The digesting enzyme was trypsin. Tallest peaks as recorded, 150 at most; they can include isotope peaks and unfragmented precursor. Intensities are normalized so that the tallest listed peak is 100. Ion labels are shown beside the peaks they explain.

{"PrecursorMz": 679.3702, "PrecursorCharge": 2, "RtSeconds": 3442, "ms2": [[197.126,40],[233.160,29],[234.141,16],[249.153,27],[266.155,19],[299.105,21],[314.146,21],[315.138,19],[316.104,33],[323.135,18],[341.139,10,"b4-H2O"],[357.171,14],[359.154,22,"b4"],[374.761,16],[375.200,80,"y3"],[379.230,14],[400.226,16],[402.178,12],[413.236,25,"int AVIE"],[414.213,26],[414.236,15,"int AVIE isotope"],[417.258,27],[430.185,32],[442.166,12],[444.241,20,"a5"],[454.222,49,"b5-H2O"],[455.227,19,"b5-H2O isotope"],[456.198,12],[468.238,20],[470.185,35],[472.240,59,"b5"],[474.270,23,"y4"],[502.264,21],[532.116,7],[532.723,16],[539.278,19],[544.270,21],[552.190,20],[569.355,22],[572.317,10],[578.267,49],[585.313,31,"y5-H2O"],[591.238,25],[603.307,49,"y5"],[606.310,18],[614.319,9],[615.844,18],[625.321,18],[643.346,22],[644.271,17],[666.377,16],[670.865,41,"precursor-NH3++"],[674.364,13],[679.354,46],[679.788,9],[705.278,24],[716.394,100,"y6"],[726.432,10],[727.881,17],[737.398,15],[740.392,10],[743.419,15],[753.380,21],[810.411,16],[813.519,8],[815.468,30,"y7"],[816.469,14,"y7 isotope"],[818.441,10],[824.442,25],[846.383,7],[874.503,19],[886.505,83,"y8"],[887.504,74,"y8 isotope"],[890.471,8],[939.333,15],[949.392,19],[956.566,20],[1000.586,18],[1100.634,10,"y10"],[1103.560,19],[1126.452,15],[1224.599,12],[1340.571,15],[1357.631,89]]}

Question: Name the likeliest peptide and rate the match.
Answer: ADATIAVIEVPMK - secure

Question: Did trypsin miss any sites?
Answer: Missed cleavages: none.

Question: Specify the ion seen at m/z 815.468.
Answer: The signal at m/z 815.468 is annotated y7: the last 7 residues (VIEVPMK), charge 1+.

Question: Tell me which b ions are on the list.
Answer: b4 and b5.